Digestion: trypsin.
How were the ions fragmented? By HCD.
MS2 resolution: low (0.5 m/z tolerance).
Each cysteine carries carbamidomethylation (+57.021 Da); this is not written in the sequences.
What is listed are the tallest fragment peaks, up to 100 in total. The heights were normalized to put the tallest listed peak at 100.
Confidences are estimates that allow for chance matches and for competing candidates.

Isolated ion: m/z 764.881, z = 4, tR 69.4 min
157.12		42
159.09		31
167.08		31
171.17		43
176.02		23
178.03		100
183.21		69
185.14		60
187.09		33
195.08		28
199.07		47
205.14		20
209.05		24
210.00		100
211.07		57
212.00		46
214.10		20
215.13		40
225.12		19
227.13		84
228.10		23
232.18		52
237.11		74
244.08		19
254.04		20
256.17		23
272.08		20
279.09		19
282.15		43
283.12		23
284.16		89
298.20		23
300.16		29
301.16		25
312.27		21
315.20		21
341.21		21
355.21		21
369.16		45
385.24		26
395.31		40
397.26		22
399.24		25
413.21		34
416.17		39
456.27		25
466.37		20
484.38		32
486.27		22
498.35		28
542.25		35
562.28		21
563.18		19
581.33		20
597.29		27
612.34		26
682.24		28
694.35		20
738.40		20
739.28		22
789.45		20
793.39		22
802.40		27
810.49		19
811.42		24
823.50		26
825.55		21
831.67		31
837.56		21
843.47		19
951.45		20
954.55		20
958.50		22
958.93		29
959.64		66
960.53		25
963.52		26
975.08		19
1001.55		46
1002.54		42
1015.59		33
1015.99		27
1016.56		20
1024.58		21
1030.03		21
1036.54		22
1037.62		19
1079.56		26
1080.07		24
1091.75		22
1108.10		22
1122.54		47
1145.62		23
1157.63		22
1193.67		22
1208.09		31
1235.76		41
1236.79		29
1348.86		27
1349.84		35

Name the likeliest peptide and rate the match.
1. LPTTLELGHCIIHAENDDKPEGLSPSVN, probability 99%

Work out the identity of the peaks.
232.18	y2
416.17	y4
802.40	y8
312.27	b3
413.21	b4
825.55	b8
1122.54	b10
1235.76	b11
1348.86	b12
843.47	b15^2+
1015.59	b18^2+
1079.56	b19^2+
214.10	y2-18
399.24	y4-17
486.27	y5-17
183.21	a2
284.16	a3
1236.79	b11 iso1

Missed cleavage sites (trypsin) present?
None present.

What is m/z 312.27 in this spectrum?
The peak at m/z 312.27 is the ion b3, which here means the first 3 residues (LPT), charge 1+.

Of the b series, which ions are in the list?
b3, b4, b8, b10, b11, b12, b15, b18 and b19.